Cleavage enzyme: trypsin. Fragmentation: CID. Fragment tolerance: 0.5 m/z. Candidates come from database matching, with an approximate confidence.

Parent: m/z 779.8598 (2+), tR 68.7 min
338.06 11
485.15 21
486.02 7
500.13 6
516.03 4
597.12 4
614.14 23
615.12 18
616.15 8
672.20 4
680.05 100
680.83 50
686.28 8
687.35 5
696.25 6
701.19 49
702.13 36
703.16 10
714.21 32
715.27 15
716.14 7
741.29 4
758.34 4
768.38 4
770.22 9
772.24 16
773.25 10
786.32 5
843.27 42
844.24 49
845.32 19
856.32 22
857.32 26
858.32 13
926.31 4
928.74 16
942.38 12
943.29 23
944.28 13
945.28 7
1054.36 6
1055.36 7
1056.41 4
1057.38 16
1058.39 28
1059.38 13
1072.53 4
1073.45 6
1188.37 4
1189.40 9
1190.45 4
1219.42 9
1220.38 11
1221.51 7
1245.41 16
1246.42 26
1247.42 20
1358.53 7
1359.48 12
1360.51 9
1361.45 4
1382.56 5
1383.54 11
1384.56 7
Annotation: y4 = 500.13 | b7 = 701.19 | b8 = 857.32 | y7 = 858.32 | y9 = 1054.36 | a12 = 1219.42
Candidates, best first: {"SWGSSPVRDSGMHR": "95%"}
Modifications: none | Calculated mass: 1557.7107 Da | Share of listed intensity explained: 11% | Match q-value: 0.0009